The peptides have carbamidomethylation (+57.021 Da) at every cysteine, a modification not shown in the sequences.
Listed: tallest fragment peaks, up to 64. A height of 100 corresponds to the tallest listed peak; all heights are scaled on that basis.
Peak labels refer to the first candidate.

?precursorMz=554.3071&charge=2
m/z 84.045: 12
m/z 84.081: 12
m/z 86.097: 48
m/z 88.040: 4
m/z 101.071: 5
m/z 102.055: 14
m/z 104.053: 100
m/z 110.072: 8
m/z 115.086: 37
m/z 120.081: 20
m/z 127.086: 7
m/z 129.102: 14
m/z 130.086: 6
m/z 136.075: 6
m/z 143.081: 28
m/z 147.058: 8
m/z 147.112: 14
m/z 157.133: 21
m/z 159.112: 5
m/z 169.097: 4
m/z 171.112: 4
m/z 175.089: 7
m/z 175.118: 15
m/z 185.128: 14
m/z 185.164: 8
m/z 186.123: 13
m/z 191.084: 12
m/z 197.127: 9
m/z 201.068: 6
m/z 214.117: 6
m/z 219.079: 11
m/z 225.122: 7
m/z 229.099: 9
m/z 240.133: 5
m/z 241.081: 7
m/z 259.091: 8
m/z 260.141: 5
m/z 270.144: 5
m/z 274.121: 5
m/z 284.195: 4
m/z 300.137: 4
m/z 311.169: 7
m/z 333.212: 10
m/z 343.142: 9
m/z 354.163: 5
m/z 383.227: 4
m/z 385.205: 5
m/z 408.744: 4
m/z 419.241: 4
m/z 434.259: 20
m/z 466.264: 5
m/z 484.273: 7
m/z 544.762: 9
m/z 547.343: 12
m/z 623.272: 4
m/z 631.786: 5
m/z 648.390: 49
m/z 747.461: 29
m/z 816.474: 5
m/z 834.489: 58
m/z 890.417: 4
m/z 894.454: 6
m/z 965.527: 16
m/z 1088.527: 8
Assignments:
147.112 → y1 +K
333.212 → y3 +SV
434.259 → y4 +T
547.343 → y5 +L
648.390 → y6 +T
747.461 → y7 +V
834.489 → y8 +S
965.527 → y9 +M
143.081 → b2 +AA
274.121 → b3 +M
129.102 → y1-H2O
130.086 → y1-NH3
816.474 → y8-H2O
408.744 → y8-H2O++
343.142 → b4-H2O
115.086 → a2
191.084 → internal MS-CO
201.068 → internal MS-H2O
219.079 → internal MS
84.081 → imm. K-NH3
86.097 → imm. L/I
104.053 → imm. M
Sequences that fit:
1. AAMSVTLTSVK 0.99
PTMs: none | Chemical formula: C47H86N12O16S | Precursor mass error: -0.8 ppm | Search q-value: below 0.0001 | Protein: Sorbin and SH3 domain-containing protein 2 (Sorbs2, Q3UTJ2) | Species: Mus musculus | Order not shown by the fragments: S9-V10

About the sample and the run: Sampled organism(s): Mus musculus. Recorded for this sample: strain: Pkd1 flox/flox; Pax8rtTA; TetOCre; material: primary kidney cell culture; extract: anti-Anks3 immunoprecipitate, 75 kDa gel band. The protease used was trypsin. Data were collected on Q Exactive Plus.